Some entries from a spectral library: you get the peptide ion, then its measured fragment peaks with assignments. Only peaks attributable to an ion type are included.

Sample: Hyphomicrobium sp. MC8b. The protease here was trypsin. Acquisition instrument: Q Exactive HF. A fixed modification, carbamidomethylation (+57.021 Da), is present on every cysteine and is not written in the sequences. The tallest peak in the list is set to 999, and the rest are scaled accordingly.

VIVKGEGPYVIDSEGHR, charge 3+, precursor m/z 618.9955
136.076 62 immonium Y
155.081 42 internal GP
158.092 50 y_1-NH3
175.119 490 y_1
185.165 628 a_2
195.089 56 internal GH
213.160 419 b_2
228.171 84 internal VK
229.118 173 internal ID
312.179 59 y_2
315.166 45 internal KGE
369.198 552 y_3
372.188 45 internal KGEG
498.240 69 y_4
585.273 999 y_5
683.403 325 b_7
700.300 947 y_6
813.383 916 y_7
912.447 285 y_8
943.524 324 b_9
1075.523 60 y_9
Certainty: 99%